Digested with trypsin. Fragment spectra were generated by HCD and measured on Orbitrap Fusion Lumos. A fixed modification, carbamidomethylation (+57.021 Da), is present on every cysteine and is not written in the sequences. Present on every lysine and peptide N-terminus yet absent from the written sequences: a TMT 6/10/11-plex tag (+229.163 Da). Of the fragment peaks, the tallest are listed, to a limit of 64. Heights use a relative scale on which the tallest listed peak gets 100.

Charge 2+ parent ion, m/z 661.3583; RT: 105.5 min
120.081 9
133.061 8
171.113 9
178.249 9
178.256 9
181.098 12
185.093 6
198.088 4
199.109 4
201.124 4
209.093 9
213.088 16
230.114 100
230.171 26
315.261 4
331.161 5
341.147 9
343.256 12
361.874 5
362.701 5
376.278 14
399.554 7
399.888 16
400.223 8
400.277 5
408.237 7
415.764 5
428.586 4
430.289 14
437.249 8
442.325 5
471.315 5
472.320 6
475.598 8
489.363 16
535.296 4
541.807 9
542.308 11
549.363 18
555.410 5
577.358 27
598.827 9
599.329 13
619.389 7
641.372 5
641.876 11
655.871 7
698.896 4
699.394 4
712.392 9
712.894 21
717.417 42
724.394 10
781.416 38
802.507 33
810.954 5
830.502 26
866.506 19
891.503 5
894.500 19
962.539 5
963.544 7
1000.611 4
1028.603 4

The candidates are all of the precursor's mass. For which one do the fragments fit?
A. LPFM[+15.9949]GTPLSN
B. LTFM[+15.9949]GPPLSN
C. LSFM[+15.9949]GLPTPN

The peptide is LSFM[+15.9949]GLPTPN (C).

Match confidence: almost certain, 99%
What each peak is: imm(F) 120.081, y1 133.061, y2-NH3 213.088, y2 230.114, whole tag 230.171, a1 315.261, y3 331.161, b1 343.256, b2 430.289, a3 549.363, b3 577.358, b5-CH4SO 717.417, b4 724.394, b5 781.416, b6-CH4SO 830.502, a6 866.506, b6 894.500, b8-CH4SO 1028.603